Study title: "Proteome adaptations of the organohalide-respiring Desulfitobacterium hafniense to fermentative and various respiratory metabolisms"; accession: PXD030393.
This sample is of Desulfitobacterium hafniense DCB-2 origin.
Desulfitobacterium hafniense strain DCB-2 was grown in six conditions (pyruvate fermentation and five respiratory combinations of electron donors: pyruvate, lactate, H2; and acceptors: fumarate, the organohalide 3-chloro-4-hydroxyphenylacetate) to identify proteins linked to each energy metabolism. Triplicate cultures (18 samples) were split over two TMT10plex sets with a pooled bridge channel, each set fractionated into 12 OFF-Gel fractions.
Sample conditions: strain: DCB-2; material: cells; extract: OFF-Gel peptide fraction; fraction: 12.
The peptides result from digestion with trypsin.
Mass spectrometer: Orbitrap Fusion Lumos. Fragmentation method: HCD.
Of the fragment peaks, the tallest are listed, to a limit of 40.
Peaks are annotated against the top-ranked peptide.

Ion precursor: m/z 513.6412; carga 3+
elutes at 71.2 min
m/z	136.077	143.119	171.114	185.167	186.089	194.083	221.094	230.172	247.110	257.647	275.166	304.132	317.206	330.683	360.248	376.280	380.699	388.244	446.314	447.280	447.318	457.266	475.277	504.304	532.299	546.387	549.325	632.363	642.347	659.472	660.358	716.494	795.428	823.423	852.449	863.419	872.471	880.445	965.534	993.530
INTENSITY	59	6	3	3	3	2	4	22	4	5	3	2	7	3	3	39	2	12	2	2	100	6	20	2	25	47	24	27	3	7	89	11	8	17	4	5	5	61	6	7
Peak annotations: y1 = 376.280, y2 = 447.318, y3 = 546.387, y4 = 659.472, y5 = 716.494, b1 = 317.206, b2 = 388.244, b3 = 475.277, b4 = 532.299, b5 = 660.358, b6 = 823.423, b7 = 880.445, b8 = 993.530, b3-H2O = 457.266, b5-H2O = 642.347, b7-NH3 = 863.419, a2 = 360.248, a3 = 447.280, a4 = 504.304, a5 = 632.363, a6 = 795.428, a7 = 852.449, a8 = 965.534, int(GL-CO) = 143.119, int(GL) = 171.114, int(GQ) = 186.089, int(YG) = 221.094, Imm-Y = 136.077, cleaved tag = 230.172
Likeliest peptide: [+229.1629]-SASGQYGLVAK[+229.1629] [0.99]
Mods: a TMT 6/10/11-plex tag on the N-terminus and a TMT 6/10/11-plex tag on K11
Precursor error: +9.6 ppm
Matched intensity: 92%
Backbone bonds with an ion: 10 of 10
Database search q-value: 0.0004
From protein: Major membrane immunogen, membrane-anchored lipoprotein (Dhaf_1503, B8FP30)
Location: 92-102
Precursor neutral mass: 1537.902 Da